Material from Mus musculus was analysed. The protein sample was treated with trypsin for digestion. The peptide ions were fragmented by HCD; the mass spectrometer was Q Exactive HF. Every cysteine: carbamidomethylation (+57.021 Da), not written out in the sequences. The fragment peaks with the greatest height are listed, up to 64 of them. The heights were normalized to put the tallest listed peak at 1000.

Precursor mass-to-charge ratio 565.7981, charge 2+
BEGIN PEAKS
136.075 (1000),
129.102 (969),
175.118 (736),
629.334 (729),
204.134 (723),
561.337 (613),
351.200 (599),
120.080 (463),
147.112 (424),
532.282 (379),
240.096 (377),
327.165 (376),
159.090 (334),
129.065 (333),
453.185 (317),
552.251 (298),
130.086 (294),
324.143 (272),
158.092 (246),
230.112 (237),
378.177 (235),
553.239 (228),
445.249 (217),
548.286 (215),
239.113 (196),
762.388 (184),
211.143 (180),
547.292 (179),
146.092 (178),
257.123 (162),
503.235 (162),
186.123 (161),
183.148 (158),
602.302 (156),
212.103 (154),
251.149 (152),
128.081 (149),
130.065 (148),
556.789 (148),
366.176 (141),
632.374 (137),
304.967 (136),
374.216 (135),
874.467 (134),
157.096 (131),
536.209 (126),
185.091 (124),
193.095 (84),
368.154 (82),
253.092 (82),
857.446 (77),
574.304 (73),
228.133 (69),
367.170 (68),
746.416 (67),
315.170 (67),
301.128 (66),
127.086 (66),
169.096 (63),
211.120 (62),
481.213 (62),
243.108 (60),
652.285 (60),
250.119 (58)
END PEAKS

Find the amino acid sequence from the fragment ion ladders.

Precursor (2+) at m/z 565.7981: neutral mass 1129.582 Da.

y-ion series, C-terminus onward, starting at 19.018 (water plus a proton):
y1 147.112: +128.094 = K
y2 204.134: +57.022 = G
y3 351.200: +147.066 = F
y5 561.337: +210.137 = a gap consistent with L/I + P
y6 632.374: +71.037 = A
y7 746.416: +114.042 = N
y8 874.467: +128.051 = Q
Difference between MH+ and the last y ion: 256.12 = possibly Q + Q

Together the steps give {256.12}QNA{210.137}FGK, with each open stretch written as its mass.

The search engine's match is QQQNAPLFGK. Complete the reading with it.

QQ accounts for the 256.12 gap (calc. 256.117).
PL accounts for the 210.137 gap (calc. 210.137).
Calculated mass 1129.588 Da; observed 1129.582 Da.

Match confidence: 0.99
Fragment matches: 120.080 (imm(F)) | 129.102 (y1-H2O) | 130.086 (y1-NH3) | 147.112 (y1) | 186.123 (y2-H2O) | 204.134 (y2) | 239.113 (b2-H2O) | 240.096 (b2-NH3) | 257.123 (b2) | 351.200 (y3) | 367.170 (b3-H2O) | 368.154 (b3-NH3) | 481.213 (b4-H2O) | 552.251 (b5-H2O) | 553.239 (b5-NH3) | 556.789 (precursor-H2O++) | 561.337 (y5) | 632.374 (y6) | 746.416 (y7) | 762.388 (b7-H2O) | 857.446 (y8-NH3) | 874.467 (y8)